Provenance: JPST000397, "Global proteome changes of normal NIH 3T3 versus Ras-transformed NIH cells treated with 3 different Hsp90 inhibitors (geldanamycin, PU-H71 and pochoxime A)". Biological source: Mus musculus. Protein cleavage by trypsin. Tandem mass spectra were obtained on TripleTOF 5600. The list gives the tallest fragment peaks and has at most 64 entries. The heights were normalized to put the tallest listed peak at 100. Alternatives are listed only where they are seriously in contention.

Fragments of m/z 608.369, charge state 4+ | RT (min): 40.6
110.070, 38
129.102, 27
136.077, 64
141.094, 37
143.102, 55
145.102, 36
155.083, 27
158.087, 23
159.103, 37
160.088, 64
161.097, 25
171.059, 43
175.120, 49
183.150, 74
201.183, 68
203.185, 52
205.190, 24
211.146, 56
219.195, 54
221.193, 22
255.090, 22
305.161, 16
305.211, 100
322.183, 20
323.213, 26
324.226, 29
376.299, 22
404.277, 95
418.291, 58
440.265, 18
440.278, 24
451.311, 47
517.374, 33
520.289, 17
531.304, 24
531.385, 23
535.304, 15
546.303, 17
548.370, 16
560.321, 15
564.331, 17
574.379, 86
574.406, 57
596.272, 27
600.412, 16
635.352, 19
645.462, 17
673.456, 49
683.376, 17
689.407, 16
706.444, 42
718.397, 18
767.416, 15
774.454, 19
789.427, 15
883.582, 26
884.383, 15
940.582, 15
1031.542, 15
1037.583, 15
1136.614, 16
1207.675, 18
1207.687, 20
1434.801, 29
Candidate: [iTRAQ8plex]-VLGVPIIVQASQAEK[iTRAQ8plex]NR
Posterior probability: 0.99
PTMs: an iTRAQ 8-plex tag on the N-terminus and an iTRAQ 8-plex tag on K15; Chemical formula: C94[13C]14H188N30[15N]2O30; Matched intensity: 26%; Protein match: RNA-binding protein 39 (Rbm39, Q8VH51); Location: 218-234; Protein's organism: Mus musculus; Observed mass: 2429.447 Da; Order not fixed by the main ion series: P5-I6, V8-Q9, S11-N16
Ion assignments:
y1 175.12
y7 1136.61
y8 1207.68
y10 1434.80
y11 2+ 774.45
b1 404.28
b2 517.37
b3 574.38
b4 673.46
b6 883.58
a4 645.46
tag ion 305.21